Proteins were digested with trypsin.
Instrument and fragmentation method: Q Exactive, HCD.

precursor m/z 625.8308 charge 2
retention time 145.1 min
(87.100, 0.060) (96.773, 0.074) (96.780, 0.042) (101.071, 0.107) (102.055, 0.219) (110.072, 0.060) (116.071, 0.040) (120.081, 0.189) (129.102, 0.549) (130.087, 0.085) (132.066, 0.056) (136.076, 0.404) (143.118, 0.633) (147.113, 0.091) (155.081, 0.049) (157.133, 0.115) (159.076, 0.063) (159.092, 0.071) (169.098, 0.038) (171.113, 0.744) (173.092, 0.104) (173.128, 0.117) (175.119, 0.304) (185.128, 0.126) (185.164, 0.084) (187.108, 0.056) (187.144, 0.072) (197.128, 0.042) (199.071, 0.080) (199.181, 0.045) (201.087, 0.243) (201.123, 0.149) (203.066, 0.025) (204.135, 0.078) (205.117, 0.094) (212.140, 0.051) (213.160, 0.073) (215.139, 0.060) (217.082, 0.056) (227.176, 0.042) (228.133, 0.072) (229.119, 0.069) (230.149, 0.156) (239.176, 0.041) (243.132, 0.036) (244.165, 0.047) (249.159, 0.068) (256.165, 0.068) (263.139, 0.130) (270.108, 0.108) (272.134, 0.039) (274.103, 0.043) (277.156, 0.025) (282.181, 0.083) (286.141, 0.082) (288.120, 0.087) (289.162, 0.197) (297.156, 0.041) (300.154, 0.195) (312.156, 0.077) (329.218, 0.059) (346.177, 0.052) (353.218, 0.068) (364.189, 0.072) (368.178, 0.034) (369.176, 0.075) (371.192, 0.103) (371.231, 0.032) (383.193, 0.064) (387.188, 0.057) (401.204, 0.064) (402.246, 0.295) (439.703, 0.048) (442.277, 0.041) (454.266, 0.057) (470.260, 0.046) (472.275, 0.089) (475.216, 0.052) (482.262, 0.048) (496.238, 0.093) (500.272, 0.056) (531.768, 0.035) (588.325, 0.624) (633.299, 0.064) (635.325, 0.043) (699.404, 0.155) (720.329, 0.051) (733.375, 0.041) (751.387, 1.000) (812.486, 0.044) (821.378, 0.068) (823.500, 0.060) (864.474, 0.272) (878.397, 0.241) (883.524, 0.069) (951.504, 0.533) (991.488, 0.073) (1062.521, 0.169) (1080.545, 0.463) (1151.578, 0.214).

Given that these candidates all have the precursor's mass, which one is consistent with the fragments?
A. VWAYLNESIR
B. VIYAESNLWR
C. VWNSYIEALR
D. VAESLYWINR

Answer: D
Count of matched b and y ions: 2 for A, 4 for B, 2 for C and 13 for D.

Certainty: 99%
Ions assigned: 751.387 y5, 171.113 b2, 143.118 a2, 588.325 y4, 951.504 y7, 1080.545 y8, 136.076 imm Y, 175.119 y1, 402.246 y3, 864.474 y6, 201.087 int. AE, 102.055 imm E, 1151.578 y9, 289.162 y2, 300.154 b3, 201.123 int. SL, 173.128 int. SL-28, 270.108 int. AES-18, 173.092 int. AE-28, 472.275 a5, 288.120 int. AES, 199.071 int. ES-18, 369.176 b4-18, 228.133 int. IN, 364.189 int. SLY, 159.092 imm W, 249.159 int. LY-28, 401.204 int. AESL, 387.188 b4, 500.272 b5, 217.082 int. ES, 346.177 int. SLY-18, 482.262 b5-18, 272.134 y2-17, 531.768 y8-18(2+), 277.156 int. LY